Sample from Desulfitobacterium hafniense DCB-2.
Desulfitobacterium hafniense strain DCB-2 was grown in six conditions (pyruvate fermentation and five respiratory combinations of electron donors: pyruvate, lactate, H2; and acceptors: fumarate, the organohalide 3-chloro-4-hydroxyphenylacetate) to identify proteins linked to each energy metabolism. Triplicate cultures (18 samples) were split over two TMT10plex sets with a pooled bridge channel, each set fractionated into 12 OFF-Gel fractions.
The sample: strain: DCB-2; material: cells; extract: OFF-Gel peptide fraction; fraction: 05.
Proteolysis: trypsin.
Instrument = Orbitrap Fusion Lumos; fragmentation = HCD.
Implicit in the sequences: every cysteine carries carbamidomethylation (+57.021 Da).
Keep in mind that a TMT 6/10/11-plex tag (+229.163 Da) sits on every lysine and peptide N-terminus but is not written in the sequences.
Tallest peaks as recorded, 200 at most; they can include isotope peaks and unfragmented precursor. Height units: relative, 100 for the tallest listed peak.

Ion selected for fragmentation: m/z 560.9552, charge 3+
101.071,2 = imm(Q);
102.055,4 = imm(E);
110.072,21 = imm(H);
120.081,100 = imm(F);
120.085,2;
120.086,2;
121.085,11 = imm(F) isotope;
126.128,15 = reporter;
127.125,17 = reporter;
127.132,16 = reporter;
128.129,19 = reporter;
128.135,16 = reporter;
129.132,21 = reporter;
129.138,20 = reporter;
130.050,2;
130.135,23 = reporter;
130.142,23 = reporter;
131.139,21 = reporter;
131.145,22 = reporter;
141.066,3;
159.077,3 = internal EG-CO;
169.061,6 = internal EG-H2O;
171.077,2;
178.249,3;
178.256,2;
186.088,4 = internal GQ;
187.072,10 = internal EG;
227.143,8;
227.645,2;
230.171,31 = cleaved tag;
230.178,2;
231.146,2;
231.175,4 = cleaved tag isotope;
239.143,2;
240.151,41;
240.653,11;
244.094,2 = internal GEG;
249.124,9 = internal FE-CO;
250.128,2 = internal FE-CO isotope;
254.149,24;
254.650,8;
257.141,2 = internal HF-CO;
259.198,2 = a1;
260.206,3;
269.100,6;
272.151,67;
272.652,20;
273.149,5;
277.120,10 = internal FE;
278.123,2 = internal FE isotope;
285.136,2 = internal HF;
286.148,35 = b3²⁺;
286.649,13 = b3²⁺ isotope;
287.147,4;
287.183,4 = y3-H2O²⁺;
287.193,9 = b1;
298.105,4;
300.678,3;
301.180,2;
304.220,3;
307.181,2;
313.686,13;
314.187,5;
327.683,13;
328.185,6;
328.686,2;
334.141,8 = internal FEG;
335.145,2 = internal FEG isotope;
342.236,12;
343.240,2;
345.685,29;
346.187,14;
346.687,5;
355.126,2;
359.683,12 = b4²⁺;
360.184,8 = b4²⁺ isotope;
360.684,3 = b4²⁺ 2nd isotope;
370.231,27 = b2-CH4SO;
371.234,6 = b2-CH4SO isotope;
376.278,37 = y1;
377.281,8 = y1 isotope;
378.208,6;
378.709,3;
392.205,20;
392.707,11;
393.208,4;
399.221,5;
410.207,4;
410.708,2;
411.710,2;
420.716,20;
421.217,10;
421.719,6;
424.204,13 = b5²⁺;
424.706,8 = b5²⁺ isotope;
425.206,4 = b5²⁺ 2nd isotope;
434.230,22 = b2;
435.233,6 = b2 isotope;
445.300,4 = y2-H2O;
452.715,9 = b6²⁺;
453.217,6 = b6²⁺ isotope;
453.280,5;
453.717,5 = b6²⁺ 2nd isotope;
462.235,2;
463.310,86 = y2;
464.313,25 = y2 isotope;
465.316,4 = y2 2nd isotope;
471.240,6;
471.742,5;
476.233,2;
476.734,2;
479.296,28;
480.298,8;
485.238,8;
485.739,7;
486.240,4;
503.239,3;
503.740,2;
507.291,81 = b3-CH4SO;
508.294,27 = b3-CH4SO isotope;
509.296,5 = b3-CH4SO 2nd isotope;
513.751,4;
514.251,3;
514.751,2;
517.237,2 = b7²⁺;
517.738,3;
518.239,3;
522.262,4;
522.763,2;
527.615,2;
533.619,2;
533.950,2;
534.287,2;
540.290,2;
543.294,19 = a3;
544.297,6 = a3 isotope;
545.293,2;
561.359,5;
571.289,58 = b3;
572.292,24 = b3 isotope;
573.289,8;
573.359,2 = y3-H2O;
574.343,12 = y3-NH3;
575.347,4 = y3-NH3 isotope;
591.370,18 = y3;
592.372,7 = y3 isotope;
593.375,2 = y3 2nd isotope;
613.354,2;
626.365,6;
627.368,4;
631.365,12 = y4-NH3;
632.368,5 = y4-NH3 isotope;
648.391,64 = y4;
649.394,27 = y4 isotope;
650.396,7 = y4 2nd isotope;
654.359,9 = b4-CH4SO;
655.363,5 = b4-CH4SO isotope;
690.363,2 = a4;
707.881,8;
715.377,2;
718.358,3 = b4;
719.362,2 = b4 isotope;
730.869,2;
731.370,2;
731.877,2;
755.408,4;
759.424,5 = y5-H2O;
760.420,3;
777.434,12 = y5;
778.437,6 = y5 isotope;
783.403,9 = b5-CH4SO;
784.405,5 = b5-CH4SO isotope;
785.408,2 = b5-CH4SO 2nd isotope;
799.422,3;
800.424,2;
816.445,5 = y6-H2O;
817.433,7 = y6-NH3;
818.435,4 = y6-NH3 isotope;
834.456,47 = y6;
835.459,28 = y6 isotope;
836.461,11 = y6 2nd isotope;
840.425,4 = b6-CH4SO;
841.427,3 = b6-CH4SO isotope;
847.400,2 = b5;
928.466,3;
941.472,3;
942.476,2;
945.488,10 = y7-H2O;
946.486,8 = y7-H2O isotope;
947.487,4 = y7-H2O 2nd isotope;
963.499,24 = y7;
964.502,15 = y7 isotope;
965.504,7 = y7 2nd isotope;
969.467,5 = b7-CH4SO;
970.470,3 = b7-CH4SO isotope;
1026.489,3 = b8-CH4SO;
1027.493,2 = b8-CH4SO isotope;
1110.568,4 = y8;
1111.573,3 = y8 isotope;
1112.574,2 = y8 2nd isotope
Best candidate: GM[+15.9949]HFEGEGQSK, confident
Formula: C66[13C]8H115N17[15N]2O23S | Monoisotopic mass: 1679.8343 Da | Precursor error: +5.6 ppm | Bond coverage: 10 of 10 | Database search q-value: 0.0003 | Taxon: Desulfitobacterium hafniense | Residues the ladder does not order: none